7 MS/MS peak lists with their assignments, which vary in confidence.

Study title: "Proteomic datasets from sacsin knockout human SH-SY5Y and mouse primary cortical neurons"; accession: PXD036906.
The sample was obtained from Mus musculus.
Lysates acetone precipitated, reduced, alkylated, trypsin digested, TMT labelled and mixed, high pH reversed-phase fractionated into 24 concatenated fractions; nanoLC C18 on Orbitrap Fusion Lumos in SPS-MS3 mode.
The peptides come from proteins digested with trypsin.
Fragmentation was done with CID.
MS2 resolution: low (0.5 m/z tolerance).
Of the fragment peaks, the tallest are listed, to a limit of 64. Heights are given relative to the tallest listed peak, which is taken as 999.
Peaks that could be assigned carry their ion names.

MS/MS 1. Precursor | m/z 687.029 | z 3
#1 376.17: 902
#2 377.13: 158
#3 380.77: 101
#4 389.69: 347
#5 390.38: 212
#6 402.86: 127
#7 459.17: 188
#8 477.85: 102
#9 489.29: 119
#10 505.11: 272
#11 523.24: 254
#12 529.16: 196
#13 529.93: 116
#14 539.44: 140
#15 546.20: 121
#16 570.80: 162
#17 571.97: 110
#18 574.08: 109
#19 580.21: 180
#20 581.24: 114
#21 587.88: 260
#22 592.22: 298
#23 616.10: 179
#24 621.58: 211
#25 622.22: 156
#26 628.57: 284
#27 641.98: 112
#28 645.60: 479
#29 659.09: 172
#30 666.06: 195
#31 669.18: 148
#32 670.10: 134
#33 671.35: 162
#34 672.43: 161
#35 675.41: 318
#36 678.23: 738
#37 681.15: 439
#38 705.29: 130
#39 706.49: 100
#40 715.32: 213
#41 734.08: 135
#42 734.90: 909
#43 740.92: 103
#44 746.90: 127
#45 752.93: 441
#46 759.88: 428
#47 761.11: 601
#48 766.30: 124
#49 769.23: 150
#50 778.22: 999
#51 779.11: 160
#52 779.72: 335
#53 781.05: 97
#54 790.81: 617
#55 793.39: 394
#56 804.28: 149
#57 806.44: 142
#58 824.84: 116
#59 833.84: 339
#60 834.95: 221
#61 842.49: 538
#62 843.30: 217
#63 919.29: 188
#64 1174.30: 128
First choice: no reliable match

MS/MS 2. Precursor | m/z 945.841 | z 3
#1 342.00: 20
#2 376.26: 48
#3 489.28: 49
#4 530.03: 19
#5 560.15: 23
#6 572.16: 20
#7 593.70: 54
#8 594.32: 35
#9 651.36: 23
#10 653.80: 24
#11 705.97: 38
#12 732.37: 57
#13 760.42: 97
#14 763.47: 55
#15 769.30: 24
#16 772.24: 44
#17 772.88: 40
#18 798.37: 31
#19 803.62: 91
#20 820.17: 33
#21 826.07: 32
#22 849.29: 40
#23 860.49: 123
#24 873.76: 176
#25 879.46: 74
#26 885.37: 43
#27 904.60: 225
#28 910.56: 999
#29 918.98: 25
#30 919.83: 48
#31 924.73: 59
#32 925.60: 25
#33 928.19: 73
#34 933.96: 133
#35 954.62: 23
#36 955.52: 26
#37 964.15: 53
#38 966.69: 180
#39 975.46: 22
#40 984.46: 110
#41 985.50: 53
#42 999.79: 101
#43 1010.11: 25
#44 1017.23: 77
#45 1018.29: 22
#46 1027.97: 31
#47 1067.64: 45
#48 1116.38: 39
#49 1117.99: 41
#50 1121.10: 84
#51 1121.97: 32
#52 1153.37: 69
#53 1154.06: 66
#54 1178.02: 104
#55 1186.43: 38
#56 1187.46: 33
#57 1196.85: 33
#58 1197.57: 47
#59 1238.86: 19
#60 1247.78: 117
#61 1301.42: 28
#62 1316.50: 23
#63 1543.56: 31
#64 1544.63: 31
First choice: no reliable match

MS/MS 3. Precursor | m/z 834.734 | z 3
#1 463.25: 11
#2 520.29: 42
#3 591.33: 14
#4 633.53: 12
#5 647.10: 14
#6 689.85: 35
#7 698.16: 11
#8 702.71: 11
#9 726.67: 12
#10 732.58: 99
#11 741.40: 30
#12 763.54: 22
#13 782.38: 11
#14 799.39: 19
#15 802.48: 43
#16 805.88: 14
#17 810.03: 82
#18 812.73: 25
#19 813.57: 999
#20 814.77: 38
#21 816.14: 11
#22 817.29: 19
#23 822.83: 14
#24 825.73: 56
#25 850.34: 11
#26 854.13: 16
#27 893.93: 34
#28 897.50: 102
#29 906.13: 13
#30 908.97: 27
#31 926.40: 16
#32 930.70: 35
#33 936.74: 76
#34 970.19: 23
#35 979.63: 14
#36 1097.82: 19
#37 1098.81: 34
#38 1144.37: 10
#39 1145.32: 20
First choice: not identified

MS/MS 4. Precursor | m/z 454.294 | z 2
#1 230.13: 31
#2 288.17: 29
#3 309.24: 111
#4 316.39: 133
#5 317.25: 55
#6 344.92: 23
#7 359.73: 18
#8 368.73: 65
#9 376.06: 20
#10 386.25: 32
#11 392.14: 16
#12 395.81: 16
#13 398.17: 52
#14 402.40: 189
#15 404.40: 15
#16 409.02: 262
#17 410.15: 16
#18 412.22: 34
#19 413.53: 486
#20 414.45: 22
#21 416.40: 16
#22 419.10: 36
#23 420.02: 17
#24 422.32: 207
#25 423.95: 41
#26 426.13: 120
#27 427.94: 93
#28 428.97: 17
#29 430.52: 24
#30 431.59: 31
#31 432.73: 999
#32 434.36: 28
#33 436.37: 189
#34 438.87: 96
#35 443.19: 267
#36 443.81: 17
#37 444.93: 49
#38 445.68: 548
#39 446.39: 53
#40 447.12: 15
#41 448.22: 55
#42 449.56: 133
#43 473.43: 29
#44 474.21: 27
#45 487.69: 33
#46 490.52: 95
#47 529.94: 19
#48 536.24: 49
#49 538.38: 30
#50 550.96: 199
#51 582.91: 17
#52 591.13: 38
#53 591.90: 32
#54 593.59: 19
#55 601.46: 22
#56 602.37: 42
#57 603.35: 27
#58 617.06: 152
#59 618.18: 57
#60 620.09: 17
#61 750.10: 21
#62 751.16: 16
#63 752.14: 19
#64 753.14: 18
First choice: no confident match

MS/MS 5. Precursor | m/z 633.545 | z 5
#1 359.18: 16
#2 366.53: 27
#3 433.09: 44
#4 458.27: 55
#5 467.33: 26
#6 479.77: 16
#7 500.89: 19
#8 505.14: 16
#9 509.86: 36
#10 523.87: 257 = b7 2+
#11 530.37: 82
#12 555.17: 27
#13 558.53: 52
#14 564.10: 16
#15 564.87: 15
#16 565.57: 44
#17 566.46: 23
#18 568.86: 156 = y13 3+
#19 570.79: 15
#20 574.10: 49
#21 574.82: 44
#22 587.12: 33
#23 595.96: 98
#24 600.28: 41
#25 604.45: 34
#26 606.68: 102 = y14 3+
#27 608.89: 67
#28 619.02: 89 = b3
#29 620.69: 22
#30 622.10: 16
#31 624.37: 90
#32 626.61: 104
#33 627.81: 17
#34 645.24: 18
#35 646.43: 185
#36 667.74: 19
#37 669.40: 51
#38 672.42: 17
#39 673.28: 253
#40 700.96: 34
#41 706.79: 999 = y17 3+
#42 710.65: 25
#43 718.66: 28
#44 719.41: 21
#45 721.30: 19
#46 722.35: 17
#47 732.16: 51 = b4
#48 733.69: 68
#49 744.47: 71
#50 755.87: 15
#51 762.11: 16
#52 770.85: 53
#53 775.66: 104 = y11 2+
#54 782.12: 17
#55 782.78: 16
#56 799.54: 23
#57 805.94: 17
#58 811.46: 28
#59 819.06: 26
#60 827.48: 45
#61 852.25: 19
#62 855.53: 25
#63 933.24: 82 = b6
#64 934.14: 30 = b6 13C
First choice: [TMT6plex]-EIFISNITQANPGIVTC[Carbamidomethyl]LESHPHK[TMT6plex] [0.45]; alternatively something unlisted [0.55]

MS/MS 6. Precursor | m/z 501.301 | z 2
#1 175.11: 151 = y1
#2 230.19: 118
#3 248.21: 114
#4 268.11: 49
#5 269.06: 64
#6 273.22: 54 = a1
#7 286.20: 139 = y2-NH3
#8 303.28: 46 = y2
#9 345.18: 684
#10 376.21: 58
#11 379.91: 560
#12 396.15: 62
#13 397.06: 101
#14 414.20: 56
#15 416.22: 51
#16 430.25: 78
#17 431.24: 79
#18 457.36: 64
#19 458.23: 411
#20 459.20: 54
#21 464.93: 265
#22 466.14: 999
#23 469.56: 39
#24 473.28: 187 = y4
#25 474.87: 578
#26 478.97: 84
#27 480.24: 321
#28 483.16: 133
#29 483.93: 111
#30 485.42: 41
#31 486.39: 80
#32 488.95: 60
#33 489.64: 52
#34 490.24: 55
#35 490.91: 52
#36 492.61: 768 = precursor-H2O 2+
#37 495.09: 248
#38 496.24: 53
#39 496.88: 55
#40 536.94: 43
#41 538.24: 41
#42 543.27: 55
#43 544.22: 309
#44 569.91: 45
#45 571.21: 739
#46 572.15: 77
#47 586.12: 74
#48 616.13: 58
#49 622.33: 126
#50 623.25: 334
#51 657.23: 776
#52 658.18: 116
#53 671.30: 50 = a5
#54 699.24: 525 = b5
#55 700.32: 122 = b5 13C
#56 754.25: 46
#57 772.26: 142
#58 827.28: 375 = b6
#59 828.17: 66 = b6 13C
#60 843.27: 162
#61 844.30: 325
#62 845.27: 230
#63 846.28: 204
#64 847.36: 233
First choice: [TMT6plex]-ADLGLQR [0.25]; alternatively [TMT6plex]-DALQAVR [0.20]; alternatively something unlisted [0.55]

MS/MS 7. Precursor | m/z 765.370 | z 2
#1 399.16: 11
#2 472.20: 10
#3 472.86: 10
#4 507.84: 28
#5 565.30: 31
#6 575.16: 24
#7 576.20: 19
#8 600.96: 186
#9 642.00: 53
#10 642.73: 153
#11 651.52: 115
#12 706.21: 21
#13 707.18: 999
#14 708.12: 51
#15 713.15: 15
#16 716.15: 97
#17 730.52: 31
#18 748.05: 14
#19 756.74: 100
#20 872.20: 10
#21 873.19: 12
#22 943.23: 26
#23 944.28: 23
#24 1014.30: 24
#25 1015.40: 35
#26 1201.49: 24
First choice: unassigned